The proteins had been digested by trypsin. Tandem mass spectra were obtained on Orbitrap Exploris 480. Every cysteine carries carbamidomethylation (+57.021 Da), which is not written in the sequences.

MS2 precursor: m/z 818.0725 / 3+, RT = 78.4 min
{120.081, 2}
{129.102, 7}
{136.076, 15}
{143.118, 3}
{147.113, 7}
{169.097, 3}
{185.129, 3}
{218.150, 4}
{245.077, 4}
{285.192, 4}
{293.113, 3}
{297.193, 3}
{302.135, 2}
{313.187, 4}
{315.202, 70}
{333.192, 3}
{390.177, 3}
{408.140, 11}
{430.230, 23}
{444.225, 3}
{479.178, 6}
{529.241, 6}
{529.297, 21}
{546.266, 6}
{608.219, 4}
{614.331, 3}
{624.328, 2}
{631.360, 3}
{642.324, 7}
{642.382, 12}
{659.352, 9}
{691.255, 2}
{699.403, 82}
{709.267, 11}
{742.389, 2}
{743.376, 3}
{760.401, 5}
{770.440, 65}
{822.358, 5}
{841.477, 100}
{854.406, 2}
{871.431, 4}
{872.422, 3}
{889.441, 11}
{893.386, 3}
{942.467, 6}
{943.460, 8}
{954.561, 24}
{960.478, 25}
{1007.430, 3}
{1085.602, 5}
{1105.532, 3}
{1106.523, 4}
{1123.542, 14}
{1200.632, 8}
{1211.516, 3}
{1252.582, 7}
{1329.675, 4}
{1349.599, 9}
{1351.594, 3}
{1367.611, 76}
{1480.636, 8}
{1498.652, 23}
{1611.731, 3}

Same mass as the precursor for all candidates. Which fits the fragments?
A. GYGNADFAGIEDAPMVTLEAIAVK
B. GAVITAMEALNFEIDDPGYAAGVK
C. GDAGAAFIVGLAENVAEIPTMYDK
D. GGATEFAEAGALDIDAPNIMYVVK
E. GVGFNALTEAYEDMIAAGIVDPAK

It is E, GVGFNALTEAYEDMIAAGIVDPAK.

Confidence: high, 99%
Annotated peaks: 147.11 is y1, 218.15 is y2, 315.20 is y3, 430.23 is y4, 529.30 is y5, 642.38 is y6, 699.40 is y7, 770.44 is y8, 841.48 is y9, 954.56 is y10, 1085.60 is y11, 1200.63 is y12, 1329.68 is y13, 546.27 is b6, 659.35 is b7, 760.40 is b8, 889.44 is b9, 960.48 is b10, 1123.54 is b11, 1252.58 is b12, 1367.61 is b13, 1498.65 is b14, 1611.73 is b15, 297.19 is y3-H2O, 529.24 is b6-NH3, 642.32 is b7-NH3, 742.39 is b8-H2O, 743.38 is b8-NH3, 871.43 is b9-H2O, 872.42 is b9-NH3, 942.47 is b10-H2O, 943.46 is b10-NH3, 1105.53 is b11-H2O, 1106.52 is b11-NH3, 1349.60 is b13-H2O, 1480.64 is b14-H2O, 129.10 is a2, 631.36 is a7, 169.10 is internal PA, 185.13 is internal AL, 245.08 is internal ED, 293.11 is internal YE, 302.14 is internal TEA, 313.19 is internal IAAG, 390.18 is internal GFNA, 408.14 is internal YED, 479.18 is internal AYED, 120.08 is immonium F, 136.08 is immonium Y